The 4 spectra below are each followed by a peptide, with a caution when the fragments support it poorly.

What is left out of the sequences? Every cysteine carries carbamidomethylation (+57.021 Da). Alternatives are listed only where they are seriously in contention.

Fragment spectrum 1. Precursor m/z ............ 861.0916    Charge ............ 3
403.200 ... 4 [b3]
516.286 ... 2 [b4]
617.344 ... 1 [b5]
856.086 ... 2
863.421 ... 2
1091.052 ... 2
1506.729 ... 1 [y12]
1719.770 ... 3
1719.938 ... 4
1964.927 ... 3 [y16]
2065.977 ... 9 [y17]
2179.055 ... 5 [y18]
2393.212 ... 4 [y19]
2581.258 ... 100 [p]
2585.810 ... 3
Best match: MGK[+86.0368]ITSEELHYFVQNHFTSAR 40%

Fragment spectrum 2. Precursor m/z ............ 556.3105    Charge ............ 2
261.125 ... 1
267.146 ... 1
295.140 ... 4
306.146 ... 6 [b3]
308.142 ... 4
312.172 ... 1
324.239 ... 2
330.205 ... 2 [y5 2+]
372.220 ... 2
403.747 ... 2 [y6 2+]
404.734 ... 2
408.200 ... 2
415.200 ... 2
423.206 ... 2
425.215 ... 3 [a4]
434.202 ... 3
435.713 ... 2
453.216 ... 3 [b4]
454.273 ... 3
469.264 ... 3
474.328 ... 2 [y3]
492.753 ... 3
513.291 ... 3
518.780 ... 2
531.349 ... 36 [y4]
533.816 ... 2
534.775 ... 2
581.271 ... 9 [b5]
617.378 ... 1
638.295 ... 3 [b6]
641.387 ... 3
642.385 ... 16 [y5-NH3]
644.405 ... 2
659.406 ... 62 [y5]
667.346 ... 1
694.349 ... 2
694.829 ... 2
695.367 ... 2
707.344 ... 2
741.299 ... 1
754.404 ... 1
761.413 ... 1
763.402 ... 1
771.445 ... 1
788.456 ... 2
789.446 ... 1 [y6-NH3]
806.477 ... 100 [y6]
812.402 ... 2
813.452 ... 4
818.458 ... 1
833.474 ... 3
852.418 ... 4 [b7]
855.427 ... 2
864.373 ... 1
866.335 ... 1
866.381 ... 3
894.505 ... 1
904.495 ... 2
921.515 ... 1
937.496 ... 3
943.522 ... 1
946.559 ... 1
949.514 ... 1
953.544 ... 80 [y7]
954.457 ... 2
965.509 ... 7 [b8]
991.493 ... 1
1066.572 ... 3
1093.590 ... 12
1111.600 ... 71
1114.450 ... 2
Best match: SAFFQGK[+86.0368]LK 90%
Calculated monoisotopic mass: 1110.6073 Da
Matched intensity: 64%
Organism: Mus musculus
Termini: one end was not made by the enzyme

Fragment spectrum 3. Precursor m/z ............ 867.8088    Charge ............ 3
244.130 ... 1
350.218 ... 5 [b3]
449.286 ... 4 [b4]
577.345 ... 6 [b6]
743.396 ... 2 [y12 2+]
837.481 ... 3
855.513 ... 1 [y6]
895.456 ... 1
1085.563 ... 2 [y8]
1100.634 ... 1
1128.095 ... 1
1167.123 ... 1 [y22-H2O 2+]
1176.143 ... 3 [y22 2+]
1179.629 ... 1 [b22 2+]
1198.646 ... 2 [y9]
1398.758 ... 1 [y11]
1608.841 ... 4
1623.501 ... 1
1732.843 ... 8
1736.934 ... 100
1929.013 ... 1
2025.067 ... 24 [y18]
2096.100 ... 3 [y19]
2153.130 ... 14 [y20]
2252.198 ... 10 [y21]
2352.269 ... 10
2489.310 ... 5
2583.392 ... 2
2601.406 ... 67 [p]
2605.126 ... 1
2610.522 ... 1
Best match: LHVVGAPGGQSLSLSLDDLHK[+86.0368]FPK 40%

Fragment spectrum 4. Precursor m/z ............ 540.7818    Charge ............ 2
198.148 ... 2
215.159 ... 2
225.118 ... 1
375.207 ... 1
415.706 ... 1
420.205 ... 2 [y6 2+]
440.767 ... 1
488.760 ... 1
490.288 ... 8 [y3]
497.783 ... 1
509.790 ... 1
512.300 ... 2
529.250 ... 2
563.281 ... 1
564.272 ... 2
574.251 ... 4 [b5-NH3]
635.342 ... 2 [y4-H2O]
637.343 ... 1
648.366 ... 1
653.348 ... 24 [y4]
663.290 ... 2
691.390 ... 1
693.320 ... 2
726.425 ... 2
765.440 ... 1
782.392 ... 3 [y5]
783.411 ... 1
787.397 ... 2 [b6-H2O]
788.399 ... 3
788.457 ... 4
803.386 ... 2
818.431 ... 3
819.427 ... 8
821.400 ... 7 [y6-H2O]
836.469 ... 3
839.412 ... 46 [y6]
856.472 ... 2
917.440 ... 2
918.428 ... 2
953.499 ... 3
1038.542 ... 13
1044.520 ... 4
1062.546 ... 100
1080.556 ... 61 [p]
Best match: QLGEYK[+86.0368]EK 85%
Calculated monoisotopic mass: 1079.5499 Da
Matched intensity: 47%
Organism: Mus musculus

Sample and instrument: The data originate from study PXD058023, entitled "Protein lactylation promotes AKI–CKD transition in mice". The sample originates from Mus musculus. The digesting enzyme was trypsin. Acquisition instrument: timsTOF Pro. Charge deconvolution was applied to those fragments whose charge was readable.